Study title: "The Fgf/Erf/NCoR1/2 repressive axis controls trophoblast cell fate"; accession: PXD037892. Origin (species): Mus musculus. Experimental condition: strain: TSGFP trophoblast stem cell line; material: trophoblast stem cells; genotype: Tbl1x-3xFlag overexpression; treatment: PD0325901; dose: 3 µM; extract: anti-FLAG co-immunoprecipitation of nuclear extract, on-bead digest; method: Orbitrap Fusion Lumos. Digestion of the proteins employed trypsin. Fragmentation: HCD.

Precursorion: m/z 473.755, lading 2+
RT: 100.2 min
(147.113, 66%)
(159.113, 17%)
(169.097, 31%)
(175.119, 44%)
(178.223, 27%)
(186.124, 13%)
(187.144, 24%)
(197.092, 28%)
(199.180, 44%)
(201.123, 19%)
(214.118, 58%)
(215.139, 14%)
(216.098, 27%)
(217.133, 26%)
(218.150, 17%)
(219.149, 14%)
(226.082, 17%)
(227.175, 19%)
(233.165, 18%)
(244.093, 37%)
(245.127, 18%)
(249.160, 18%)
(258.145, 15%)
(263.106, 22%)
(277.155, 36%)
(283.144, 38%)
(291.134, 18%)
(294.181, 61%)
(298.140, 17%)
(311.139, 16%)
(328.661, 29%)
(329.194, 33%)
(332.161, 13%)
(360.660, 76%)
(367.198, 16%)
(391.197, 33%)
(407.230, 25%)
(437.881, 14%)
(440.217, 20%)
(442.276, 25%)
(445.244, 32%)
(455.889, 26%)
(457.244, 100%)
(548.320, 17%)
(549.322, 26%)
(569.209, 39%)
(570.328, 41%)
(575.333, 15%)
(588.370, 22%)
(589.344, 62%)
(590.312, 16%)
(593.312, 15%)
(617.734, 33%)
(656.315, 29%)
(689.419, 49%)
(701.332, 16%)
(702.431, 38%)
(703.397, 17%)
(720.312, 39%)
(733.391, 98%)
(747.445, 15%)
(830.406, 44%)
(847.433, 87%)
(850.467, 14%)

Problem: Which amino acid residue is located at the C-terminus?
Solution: Lysine (K)

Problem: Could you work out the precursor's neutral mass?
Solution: 945.495 Da. Working: subtract the proton mass 1.00728 from the m/z, then multiply by 2.

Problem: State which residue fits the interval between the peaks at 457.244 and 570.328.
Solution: That is a gap of 113.084, so it matches leucine or isoleucine (L/I) (residue mass 113.084).

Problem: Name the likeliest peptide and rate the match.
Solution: VNYIYFK
Match confidence: 99%

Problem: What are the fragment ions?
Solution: y1 147.113, a2 186.124, b2-NH3 197.092, b2 214.118, y2-NH3 277.155, y2 294.181, y5++ 367.198, internal-NYI 391.197, y3-NH3 440.217, y3 457.244, y4 570.328, y5 733.391, y6-NH3 830.406, y6 847.433

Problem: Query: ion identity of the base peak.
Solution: What appears at m/z 457.244 is y3, namely the last 3 residues (YFK), charge 1+.

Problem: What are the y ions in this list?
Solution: y1, y2, y3, y4, y5 and y6.

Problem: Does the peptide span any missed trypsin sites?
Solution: None were missed.